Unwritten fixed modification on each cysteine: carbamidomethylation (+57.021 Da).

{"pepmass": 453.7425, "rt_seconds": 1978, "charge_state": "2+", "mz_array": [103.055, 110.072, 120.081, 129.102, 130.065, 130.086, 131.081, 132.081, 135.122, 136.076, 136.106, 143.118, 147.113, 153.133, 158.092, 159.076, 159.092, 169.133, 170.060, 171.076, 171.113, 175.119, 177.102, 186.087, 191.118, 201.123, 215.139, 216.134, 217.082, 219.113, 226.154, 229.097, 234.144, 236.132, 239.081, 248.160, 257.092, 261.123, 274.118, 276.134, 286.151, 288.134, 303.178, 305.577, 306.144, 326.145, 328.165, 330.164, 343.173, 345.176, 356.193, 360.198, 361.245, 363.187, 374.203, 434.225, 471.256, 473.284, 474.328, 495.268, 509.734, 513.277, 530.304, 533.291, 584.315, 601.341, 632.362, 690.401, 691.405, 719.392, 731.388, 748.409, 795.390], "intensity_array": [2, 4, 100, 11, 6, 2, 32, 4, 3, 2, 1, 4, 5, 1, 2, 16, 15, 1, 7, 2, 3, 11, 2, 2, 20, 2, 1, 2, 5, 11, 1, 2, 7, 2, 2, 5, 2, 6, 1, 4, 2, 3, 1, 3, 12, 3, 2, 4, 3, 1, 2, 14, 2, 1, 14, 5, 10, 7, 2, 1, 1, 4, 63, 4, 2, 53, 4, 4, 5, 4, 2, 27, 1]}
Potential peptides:
* SAFAGLGQR: 99%
Theoretical neutral mass: 905.4719 Da; Mass error: -1.6 ppm; Explained intensity: 69%; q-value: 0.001; From protein: Collagen alpha-1(II) chain (Col2a1, P28481); Residues: 1221-1229; Precursor neutral mass: 905.470 Da; Peptide ends: one end was not made by the enzyme; Order not shown by the fragments: S1-A2
Peak assignments: imm. F 120.08, a(2)+ 131.08, int. GL-CO 143.12, y(1)-NH3+ 158.09, b(2)+ 159.08, int. GL 171.11, y(1)+ 175.12, int. GQ 186.09, int. AF-CO 191.12, int. AF 219.11, int. FAG 276.13, y(2)-NH3+ 286.15, b(3)-H2O+ 288.13, y(2)+ 303.18, b(3)+ 306.14, y(3)-NH3+ 343.17, int. GLGQ 356.19, y(3)+ 360.20, y(4)+ 473.28, y(5)-NH3+ 513.28, y(5)+ 530.30, y(6)-NH3+ 584.32, y(6)+ 601.34, y(7)-NH3+ 731.39, y(7)+ 748.41

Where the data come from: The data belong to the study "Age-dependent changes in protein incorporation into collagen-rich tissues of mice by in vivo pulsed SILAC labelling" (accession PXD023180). Taxon: Mus musculus. Recorded for this sample: treatment: pulsed SILAC heavy lysine diet. Proteins were digested with trypsin. For these spectra the fragmentation method was HCD.